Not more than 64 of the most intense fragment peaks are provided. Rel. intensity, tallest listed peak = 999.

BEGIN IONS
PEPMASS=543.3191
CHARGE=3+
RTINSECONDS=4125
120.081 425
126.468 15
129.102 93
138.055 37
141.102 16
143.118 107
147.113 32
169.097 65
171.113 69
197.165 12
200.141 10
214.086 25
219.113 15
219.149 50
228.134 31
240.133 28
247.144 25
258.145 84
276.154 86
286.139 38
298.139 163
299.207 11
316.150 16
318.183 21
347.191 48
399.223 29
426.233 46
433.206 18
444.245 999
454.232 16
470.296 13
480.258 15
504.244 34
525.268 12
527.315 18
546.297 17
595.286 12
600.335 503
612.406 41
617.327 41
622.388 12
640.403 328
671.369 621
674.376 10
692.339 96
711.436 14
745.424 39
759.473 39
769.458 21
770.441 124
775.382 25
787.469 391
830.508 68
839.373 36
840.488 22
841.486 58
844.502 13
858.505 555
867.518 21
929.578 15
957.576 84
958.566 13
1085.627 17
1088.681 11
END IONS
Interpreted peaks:
120.081 → Imm-F
129.102 → y1-H2O
141.102 → int(PA-CO)
143.118 → int(GL-CO)
147.113 → y1
169.097 → int(PA)
171.113 → int(GL)
219.113 → int(FA)
228.134 → int(VAG)
258.145 → y2-H2O
276.154 → y2
286.139 → int(LDG)
298.139 → int(PAE)
318.183 → int(GLF)
347.191 → y3
399.223 → int(ILDG)
426.233 → y4-H2O
433.206 → int(DGLF)
444.245 → y4
470.296 → b4
527.315 → b5
600.335 → y6
612.406 → a6
622.388 → b6-H2O
640.403 → b6
671.369 → y7
759.473 → a7
769.458 → b7-H2O
770.441 → y8
787.469 → b7
830.508 → a8
840.488 → b8-H2O
841.486 → y9
858.505 → b8
929.578 → a9
957.576 → b9
1085.627 → b11
Suggested sequence: KILDGLFAVAGVPAEK (99%)
Modified residues: none; Chemical formula: C76H126N18O21; Calculated mass: 1626.9345 Da; Protein match: Histidine--tRNA ligase, mitochondrial (SMACR_05873, A0A8S8ZJA7); Organism: Sordaria macrospora; Residues whose order the peaks leave open: K1-D4
Further peaks fit a co-eluting peptide: VFM[Oxidation]PDWFK (2+, m/z 543.26): b2 247.144, y3 480.258, y4 595.286, y5 692.339, y6 839.373

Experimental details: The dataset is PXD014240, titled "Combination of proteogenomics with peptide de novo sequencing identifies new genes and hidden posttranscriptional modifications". This sample is of Sordaria macrospora origin. Sample details: strain: R19027 (wild type); genotype: wild type; genome: PRJNA391581; material: mycelium; time: 7 days; medium: BMM liquid medium; method: trypsin digestion, pH 8. The protease used was trypsin.